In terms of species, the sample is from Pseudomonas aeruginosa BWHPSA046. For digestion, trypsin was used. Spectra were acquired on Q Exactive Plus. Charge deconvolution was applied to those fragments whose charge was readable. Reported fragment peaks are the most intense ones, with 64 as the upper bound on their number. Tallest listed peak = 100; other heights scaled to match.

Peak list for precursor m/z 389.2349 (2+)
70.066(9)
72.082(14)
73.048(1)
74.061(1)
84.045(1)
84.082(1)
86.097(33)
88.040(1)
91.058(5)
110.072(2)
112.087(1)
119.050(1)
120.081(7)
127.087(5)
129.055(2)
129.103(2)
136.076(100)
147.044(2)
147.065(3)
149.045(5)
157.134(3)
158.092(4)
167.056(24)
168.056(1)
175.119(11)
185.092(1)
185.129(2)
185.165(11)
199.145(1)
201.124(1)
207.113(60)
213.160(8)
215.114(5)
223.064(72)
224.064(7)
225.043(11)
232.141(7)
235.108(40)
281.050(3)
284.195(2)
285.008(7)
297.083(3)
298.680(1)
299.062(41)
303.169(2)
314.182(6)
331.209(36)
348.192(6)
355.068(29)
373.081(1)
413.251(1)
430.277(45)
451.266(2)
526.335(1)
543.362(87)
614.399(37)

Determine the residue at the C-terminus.
Arginine, symbol R.

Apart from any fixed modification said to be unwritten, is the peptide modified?
Nope.

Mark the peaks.
y1 at 175.119 | y2 at 232.141 | y3 at 331.209 | y4 at 430.277 | y5 at 543.362 | y6 at 614.399 | b2 at 235.108 | b3 at 348.192 | y1-NH3 at 158.092 | y2-NH3 at 215.114 | y3-NH3 at 314.182 | y4-NH3 at 413.251 | y5-NH3 at 526.335 | a2 at 207.113 | int AL-CO at 157.134 | int AL at 185.129 | int LV-CO at 185.165 | int VV at 199.145 | int LV at 213.160 | int ALV at 284.195 | imm. V at 72.082 | imm. L/I at 86.097 | imm. R-NH3 at 112.087 | imm. Y at 136.076

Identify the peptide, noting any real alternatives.
YALVVGR
ID confidence: 0.99
Not ruled out: none close

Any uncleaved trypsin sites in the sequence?
None present.

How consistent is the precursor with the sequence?
Referenced to the computed m/z of 389.2345, the error is +1.0 ppm.